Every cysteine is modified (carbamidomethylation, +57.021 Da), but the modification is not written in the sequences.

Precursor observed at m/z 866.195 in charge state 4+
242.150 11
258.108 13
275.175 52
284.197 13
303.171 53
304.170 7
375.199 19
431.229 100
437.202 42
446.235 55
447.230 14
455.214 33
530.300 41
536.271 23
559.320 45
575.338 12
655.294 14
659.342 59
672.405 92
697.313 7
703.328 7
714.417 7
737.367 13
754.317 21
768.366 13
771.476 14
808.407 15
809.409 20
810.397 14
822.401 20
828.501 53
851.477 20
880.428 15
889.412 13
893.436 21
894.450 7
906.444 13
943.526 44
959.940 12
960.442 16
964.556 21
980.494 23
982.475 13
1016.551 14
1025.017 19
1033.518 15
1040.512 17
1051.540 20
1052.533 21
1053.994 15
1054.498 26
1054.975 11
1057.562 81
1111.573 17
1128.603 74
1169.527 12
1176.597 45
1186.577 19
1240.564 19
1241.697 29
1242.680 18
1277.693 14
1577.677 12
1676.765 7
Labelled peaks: none
Potential peptides: none found
Measured neutral mass: 3460.751 Da

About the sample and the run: Sample origin: Homo sapiens. The peptides come from proteins digested with trypsin. Tandem mass spectra were obtained on Q Exactive Plus by means of HCD fragmentation.